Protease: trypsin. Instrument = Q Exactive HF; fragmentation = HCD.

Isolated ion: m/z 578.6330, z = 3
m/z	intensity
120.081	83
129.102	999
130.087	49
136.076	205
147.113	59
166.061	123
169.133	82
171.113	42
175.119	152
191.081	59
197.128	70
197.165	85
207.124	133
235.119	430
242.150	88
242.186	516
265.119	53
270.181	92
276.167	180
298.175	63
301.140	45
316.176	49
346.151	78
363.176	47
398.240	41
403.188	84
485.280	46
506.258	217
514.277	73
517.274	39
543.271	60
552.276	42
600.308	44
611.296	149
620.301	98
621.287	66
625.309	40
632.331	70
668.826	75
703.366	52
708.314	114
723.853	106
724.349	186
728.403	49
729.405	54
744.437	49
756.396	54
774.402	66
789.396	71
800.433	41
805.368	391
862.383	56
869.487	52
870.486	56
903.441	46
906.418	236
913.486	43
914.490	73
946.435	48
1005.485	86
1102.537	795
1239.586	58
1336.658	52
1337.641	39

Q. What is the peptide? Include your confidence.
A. [Carbamidomethyl]-VLQPHPVTPSDTETR
Assignment confidence: fairly high

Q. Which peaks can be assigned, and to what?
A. [(129.102, "a1"), (169.133, "int(PV-CO)"), (175.119, "y1"), (197.128, "int(PV)"), (207.124, "int(PH-CO)"), (235.119, "int(PH)"), (242.150, "int(LQ)"), (242.186, "a2"), (270.181, "b2"), (276.167, "y2"), (298.175, "int(PVT)"), (346.151, "y6-NH3 2+"), (363.176, "int(QPH)"), (398.240, "b3"), (403.188, "y7 2+"), (506.258, "y4"), (611.296, "y11-H2O 2+"), (620.301, "y11 2+"), (621.287, "y5"), (668.826, "y12 2+"), (708.314, "y6"), (723.853, "y13-H2O 2+"), (724.349, "y13-NH3 2+"), (729.405, "b6"), (789.396, "y14 2+"), (805.368, "y7"), (906.418, "y8"), (1005.485, "y9"), (1102.537, "y10"), (1239.586, "y11"), (1336.658, "y12")]

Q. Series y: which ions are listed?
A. y1, y2, y4, y5, y6, y7, y8, y9, y10, y11, y12 and y14.

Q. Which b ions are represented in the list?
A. b2, b3 and b6.

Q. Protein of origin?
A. Gem-associated protein 4 (GEMIN4, P57678), residues 77 to 91.

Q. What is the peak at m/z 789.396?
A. m/z: 789.396 | Ion: y14 2+ | Description: the last 14 residues (LQPHPVTPSDTETR), charge 2+